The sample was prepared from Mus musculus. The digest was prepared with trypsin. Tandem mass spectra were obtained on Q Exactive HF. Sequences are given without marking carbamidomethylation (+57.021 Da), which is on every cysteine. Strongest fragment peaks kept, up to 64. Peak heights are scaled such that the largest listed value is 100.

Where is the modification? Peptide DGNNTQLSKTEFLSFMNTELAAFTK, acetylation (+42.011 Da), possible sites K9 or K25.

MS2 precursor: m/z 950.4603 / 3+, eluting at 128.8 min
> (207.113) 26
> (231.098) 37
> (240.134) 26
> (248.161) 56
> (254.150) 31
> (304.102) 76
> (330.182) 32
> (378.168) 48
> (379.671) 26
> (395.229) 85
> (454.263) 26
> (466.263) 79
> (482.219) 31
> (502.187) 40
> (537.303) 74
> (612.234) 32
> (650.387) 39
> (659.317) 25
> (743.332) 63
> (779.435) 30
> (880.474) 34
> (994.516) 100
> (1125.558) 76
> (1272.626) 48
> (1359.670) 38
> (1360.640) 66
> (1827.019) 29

K9, not K25, is consistent with y3+ at 395.229, y4+ at 466.263 and y9+ at 994.516. The modification lies on K9, hence DGNNTQLSK[Acetyl]TEFLSFMNTELAAFTK.

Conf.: 0.99
Assigned peaks: 248.161 is y2+ | 395.229 is y3+ | 466.263 is y4+ | 537.303 is y5+ | 650.387 is y6+ | 779.435 is y7+ | 880.474 is y8+ | 994.516 is y9+ | 1125.558 is y10+ | 1272.626 is y11+ | 1359.670 is y12+ | 502.187 is b5+ | 743.332 is b7+ | 612.234 is b6-H2O+ | 231.098 is int(TE) | 378.168 is int(TEF)